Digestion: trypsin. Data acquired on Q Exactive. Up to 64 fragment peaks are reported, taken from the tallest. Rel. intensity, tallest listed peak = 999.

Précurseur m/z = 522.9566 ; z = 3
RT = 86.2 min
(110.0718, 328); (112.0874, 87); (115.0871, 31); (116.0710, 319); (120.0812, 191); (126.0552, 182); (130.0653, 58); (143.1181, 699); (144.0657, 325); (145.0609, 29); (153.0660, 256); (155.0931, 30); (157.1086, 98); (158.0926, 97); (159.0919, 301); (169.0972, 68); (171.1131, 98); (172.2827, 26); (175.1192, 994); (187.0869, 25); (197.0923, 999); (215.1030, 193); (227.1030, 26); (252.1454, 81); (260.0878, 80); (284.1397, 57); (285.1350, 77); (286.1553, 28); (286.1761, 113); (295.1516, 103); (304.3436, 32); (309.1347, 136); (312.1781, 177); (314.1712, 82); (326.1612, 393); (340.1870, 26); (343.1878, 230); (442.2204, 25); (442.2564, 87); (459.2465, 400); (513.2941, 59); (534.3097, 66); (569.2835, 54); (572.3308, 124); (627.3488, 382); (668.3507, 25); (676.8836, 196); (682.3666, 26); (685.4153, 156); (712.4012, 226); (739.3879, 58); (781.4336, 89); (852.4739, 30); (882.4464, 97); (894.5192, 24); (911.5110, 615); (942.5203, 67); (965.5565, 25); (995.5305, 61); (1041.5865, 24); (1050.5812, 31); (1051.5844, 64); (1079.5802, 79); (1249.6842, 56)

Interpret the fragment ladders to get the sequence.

The precursor m/z of 522.9566 at charge 3+ translates to a neutral mass of 1565.848 Da.

The y series goes from the C-terminus, and its starting value is water plus a proton (19.018):
y1 175.1192: +156.1014 = R
y2 312.1781: +137.0589 = H
y3 459.2465: +147.0684 = F
y4 572.3308: +113.0843 = L/I
y5 685.4153: +113.0845 = L/I
y7 911.5110: +226.0957 = a gap that fits E + P (order open)
MH+ minus the last y ion: 655.34 = residues left unassigned

b-ion series, N-terminus onward, starting at 1.007 (a proton):
b1 144.0657: +143.0584 = T with the terminal +42.01
b2 215.1030: +71.0373 = A
b3 314.1712: +99.0682 = V
b 882.4464: +568.2752 = residues left unassigned
b 995.5305: +113.0841 = L/I

Given the precursor mass, the b ion at 314.1712 and the y ion at 911.5110 break bonds that are 342.18 apart: a gap that fits R + W (order open)

That gives [Acetyl]-TAV[342.18][226.0957]LLFHR; these steps do not settle the rest. Mass does not tell L from I, so L stands for either.

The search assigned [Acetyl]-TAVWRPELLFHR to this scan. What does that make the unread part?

342.18 = WR (calculated 342.180)
226.0957 = PE (calculated 226.095)
The peptide's calculated mass is 1565.847 Da.

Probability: 99%
Fragment matches: 110.0718 imm. H, 112.0874 imm. R-17, 116.0710 a1, 120.0812 imm. F, 143.1181 internal AV-28, 144.0657 b1, 157.1086 y1-18, 158.0926 y1-17, 159.0919 imm. W, 171.1131 internal AV, 175.1192 y1, 197.0923 b2-18, 215.1030 b2, 227.1030 internal PE, 285.1350 internal FH, 286.1553 internal VW, 286.1761 a3, 295.1516 y2-17, 312.1781 y2, 314.1712 b3, 340.1870 internal PEL, 343.1878 internal WR, 442.2204 y3-17, 442.2564 internal VWR, 459.2465 y3, 513.2941 internal AVWR, 534.3097 y8^2, 569.2835 internal WRPE, 572.3308 y4, 627.3488 y9^2, 676.8836 y10^2, 685.4153 y5, 712.4012 y11^2, 882.4464 b7, 911.5110 y7, 995.5305 b8, 1050.5812 y8-17